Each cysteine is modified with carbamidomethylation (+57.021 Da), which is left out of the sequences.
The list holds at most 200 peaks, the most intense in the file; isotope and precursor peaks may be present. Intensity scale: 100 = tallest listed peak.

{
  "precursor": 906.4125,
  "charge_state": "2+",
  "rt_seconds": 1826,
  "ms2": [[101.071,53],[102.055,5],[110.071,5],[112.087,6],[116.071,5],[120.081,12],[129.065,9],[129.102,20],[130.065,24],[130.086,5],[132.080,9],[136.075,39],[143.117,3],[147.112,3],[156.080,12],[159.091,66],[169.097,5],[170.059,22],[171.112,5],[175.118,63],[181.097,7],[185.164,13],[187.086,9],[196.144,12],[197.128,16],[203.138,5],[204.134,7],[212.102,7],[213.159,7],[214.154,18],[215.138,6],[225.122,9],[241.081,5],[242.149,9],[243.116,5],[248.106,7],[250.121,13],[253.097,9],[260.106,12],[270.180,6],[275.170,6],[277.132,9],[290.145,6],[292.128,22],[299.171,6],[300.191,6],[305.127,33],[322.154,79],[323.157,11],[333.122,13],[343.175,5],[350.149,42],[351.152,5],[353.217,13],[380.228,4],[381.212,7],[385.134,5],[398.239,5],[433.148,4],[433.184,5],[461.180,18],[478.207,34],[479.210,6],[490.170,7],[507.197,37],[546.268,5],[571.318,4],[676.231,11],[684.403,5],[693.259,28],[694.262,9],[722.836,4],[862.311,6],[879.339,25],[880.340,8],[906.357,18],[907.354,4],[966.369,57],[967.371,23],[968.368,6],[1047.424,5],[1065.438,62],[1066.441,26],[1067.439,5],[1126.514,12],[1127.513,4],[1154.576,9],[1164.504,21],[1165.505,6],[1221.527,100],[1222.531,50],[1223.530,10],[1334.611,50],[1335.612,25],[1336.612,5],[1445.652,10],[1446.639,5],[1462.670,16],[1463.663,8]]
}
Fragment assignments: {"101.071": "imm Q", "102.055": "imm E", "112.087": "imm R-NH3", "136.075": "imm Y", "143.117": "int IG-CO", "159.091": "imm W", "171.112": "int IG", "175.118": "y1+", "214.154": "int QI-CO", "242.149": "int QI", "270.180": "int IGV", "290.145": "y2+", "292.128": "int YQ", "299.171": "int QIG", "322.154": "a2+", "323.157": "a2+ iso1", "350.149": "b2+", "351.152": "b2+ iso1", "398.239": "int QIGV", "433.148": "y3-NH3+", "461.180": "b3-NH3+", "478.207": "b3+", "479.210": "b3+ iso1", "490.170": "y4-NH3+", "507.197": "y4+", "676.231": "y6-NH3+", "693.259": "y6+", "694.262": "y6+ iso1", "722.836": "y13-H2O++", "862.311": "y7-NH3+", "879.339": "y7+", "880.340": "y7+ iso1", "966.369": "y8+", "967.371": "y8+ iso1", "968.368": "y8+ iso2", "1047.424": "y9-H2O+", "1065.438": "y9+", "1066.441": "y9+ iso1", "1067.439": "y9+ iso2", "1164.504": "y10+", "1165.505": "y10+ iso1", "1221.527": "y11+", "1222.531": "y11+ iso1", "1223.530": "y11+ iso2", "1334.611": "y12+", "1335.612": "y12+ iso1", "1336.612": "y12+ iso2", "1445.652": "y13-NH3+", "1462.670": "y13+", "1463.663": "y13+ iso1"}
Potential peptides:
#1 WYQIGVVSWGEGCDR [99%]
Elemental formula: C81H114N22O24S
Calculated mass: 1810.8097 Da
Bonds covered: 11 of 14
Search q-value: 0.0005
Protein: Prothrombin (F2, F7BFJ1)
Protein positions: 582-596
Taxon: Equus caballus
Precursor neutral mass: 1810.810 Da
Residues whose order the peaks leave open: W1-Y2, G10-E11, G12-C13
Another precursor seems to contribute: ARTLEIPGNSDPNIIPDGDFSSFVR (3+), giving b5+ 571.318, b6+ 684.403, y10+ 1126.514, b11+ 1154.576

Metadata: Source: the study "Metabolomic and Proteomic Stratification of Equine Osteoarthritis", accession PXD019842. Sampled organism(s): Equus caballus. Sample details: material: synovial fluid; extract: ProteoMiner depleted. Digestion of the proteins employed trypsin. MS/MS acquired on Q Exactive.